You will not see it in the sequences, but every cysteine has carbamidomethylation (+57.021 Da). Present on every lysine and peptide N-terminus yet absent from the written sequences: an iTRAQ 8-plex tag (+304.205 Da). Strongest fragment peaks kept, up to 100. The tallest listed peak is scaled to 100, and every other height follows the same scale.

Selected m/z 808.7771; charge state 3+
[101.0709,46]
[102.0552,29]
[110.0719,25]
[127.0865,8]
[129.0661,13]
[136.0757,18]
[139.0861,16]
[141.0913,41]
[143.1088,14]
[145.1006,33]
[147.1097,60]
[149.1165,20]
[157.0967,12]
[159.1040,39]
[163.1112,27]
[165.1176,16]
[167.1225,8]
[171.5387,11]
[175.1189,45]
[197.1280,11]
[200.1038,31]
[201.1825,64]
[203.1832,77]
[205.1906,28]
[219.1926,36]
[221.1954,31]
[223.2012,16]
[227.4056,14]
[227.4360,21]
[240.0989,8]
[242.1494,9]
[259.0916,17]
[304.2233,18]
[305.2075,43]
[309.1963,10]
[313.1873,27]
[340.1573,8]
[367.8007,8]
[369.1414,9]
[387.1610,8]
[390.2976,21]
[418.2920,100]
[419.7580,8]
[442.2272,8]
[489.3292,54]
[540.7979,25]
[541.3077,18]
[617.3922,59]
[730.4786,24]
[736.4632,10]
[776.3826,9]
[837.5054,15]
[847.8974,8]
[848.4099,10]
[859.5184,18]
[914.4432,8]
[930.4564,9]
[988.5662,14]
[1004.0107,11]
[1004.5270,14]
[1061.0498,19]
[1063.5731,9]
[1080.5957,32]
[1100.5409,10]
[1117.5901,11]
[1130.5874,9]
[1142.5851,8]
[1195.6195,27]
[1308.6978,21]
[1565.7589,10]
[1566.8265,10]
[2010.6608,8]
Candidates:
  IAQLEEQLDNETKER: confident, 99%
Formula: C89[13C]14H174N28[15N]2O36
Theoretical neutral mass: 2423.3117 Da
Intensity explained: 37%
Backbone bonds with an ion: 12 of 14
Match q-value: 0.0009
Precursor neutral mass: 2423.309 Da
Peak identities:
175.1189: y1+
736.4632: y3+
837.5054: y4+
1080.5957: y6+
540.7979: y6++
1195.6195: y7+
1308.6978: y8+
1004.0107: y14++
418.2920: b1+
489.3292: b2+
617.3922: b3+
730.4786: b4+
859.5184: b5+
988.5662: b6+
1063.5731: y6-NH3+
390.2976: a1+
313.1873: int(AQL)
442.2272: int(AQLE)
101.0709: imm Q
102.0552: imm E

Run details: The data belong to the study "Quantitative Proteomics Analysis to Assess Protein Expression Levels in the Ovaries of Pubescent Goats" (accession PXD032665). The sample material stems from Capra hircus. Sample conditions: strain: Anhui white goat; material: ovary; itraq mix: prepubertal and pubertal ovaries. The digesting enzyme was trypsin. Tandem mass spectra were obtained on Q Exactive HF.